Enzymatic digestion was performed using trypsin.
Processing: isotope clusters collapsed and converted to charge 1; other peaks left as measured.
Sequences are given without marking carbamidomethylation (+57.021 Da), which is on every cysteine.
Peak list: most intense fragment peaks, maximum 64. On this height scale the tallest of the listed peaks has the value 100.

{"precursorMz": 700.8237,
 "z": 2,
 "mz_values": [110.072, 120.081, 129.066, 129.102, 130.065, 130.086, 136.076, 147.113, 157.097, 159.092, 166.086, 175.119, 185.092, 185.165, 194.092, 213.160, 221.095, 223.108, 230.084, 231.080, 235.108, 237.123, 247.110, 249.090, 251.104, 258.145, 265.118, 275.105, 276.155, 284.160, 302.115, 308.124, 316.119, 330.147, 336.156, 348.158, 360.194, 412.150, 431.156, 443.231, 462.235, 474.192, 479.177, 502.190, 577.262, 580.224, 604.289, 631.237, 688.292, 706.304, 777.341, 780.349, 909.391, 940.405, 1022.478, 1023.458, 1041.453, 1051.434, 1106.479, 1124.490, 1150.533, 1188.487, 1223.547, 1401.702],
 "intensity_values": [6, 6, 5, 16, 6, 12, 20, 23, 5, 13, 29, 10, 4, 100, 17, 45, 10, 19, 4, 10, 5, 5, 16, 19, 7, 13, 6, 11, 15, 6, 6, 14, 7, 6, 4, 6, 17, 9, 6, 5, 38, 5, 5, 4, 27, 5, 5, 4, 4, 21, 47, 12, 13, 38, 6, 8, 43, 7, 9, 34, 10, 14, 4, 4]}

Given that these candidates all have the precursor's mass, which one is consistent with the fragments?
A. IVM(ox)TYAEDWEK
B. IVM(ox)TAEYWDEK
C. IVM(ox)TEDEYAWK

A fits best. How many b and y ions match? 11 for A, 8 for B and 6 for C.

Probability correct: 99%
Peak labels: 129.10 is y1-H2O; 130.09 is y1-NH3; 136.08 is imm Y; 147.11 is y1; 159.09 is imm W; 185.17 is a2; 213.16 is b2; 221.10 is M(ox)T-CO internal; 231.08 is M(ox)T-H2O internal; 235.11 is YA internal; 237.12 is TY-CO internal; 247.11 is VM(ox) internal; 249.09 is M(ox)T internal; 258.15 is y2-H2O; 265.12 is TY internal; 276.16 is y2; 302.12 is DW internal; 330.15 is VM(ox)T-H2O internal; 336.16 is TYA internal; 348.16 is VM(ox)T internal; 360.19 is b3; 431.16 is EDW internal; 443.23 is b4-H2O; 462.24 is y3; 479.18 is YAED internal; 502.19 is AEDW internal; 577.26 is y4; 688.29 is y5-H2O; 706.30 is y5; 777.34 is y6; 940.41 is y7; 1041.45 is y8; 1124.49 is y9-CH4SO; 1188.49 is y9